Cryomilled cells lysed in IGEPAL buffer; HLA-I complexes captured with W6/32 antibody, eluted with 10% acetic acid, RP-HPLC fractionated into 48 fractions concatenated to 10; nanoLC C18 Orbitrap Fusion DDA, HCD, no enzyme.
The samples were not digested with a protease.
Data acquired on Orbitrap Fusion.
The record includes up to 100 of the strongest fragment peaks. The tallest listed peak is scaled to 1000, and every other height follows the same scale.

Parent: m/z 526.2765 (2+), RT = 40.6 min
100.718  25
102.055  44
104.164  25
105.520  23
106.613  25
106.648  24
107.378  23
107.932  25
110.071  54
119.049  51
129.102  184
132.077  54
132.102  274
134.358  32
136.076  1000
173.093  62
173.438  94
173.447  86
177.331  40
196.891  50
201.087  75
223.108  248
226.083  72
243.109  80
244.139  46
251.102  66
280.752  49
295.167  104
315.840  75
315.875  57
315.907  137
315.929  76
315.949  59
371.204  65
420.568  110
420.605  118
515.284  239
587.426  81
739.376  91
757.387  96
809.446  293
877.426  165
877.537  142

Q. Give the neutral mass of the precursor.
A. M = (m/z − 1.00728) × 2 = 1050.538 Da.

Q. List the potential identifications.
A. NQKEGISYL
P(correct): 95%

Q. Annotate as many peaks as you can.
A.
136.076  immonium Y
809.446  y7
132.102  y1
223.108  int(SY-CO)
295.167  y2
757.387  b7
739.376  b7-H2O
243.109  b2
226.083  b2-NH3
251.102  int(SY)
371.204  b3
102.055  immonium E